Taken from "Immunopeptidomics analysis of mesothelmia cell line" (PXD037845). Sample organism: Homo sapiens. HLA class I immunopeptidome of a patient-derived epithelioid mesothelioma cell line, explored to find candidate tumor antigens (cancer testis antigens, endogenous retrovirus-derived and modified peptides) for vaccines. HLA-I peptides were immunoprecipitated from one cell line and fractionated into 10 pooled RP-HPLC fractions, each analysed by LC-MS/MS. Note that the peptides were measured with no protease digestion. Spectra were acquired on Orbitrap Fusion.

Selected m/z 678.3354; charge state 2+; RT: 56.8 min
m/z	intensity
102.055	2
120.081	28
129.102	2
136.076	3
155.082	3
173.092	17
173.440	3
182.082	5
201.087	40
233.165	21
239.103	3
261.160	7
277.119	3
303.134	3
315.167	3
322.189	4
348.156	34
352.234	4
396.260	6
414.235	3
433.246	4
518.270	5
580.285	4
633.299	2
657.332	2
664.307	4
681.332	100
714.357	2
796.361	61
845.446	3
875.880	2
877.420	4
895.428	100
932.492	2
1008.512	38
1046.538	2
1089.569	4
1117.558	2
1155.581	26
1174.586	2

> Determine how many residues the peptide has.
The peptide is 12 residues long.

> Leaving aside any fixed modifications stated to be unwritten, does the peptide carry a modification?
None to report.

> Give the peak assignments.
182.082: y1 +Y
239.103: y2 +G
580.285: y5 +RNA
681.332: y6 +T
796.361: y7 +D
895.428: y8 +V
1008.512: y9 +I
1155.581: y10 +F
201.087: b2 +AE
348.156: b3 +F
932.492: b8
1117.558: b10 +NA
1174.586: b11 +G
664.307: y6-17
877.420: y8-18
173.092: a2
1089.569: a10
233.165: int(FI-28)
261.160: int(FI)
277.119: int(EF)
102.055: immonium E
120.081: immonium F
136.076: immonium Y

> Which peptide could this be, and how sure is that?
AEFIVDTRNAGY
Conf.: very strong

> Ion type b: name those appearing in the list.
b2, b3, b8, b10 and b11.

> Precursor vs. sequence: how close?
Referenced to the computed m/z of 678.3331, the error is +3.3 ppm.

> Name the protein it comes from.
Filamin-C (FLNC, Q14315), residues 2060 to 2071.

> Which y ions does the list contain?
y1, y2, y5, y6, y7, y8, y9 and y10.